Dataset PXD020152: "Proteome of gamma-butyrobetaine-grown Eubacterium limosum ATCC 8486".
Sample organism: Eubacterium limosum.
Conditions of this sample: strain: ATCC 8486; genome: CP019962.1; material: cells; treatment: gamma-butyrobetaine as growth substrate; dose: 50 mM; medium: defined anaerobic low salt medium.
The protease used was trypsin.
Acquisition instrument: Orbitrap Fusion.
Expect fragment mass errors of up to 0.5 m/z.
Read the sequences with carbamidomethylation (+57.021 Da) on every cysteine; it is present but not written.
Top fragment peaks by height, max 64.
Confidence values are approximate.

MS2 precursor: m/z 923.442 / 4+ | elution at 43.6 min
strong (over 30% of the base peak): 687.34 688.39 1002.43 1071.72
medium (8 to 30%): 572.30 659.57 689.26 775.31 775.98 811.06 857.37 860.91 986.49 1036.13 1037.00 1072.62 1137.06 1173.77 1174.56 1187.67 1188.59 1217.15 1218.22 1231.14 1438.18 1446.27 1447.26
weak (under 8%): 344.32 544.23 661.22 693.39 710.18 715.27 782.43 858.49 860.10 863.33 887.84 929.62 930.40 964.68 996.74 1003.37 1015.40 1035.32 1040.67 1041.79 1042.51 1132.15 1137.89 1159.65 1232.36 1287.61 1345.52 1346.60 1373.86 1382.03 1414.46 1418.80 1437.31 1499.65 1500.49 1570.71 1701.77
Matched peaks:
* 687.34 = y6
* 344.32 = y6++
* 857.37 = y8 +GI
* 1042.51 = y10 +NA
* 659.57 = y12++ +CD
* 1418.80 = y13 +T
* 775.31 = y14++ +M
* 811.06 = y15++ +A
* 1173.77 = y21++
* 1231.14 = y22++ +D
* 572.30 = b5
* 929.62 = b8 +PLF
* 1159.65 = b10 +DD
* 1345.52 = b12 +AD
* 986.49 = b17++
* 1036.13 = b18++ +V
* 1071.72 = b19++ +A
* 1137.06 = b20++ +M
* 1187.67 = b21++ +T
* 1437.31 = b26-H2O++
* 1446.27 = b26++ or y26-H2O++
* 688.39 = y6 isotope
* 858.49 = y8 isotope
Likeliest peptide: MDVLLPLFDDADPTWELVAMTCDNAGIPNTVEK (90%)
Modified residues: only the fixed ones; Molecular formula: C162H252N38O54S3; Calculated monoisotopic mass: 3689.7303 Da; From protein: Methylcorrinoid:tetrahydrofolate methyltransferase (mtqA, P0DX08); Protein's organism: Eubacterium limosum; Measured neutral mass: 3689.739 Da; Stretches of unproven order: M1-L5, P6-F8, P13-L17, C22-D23, N24-A25, G26-I27, P28-K33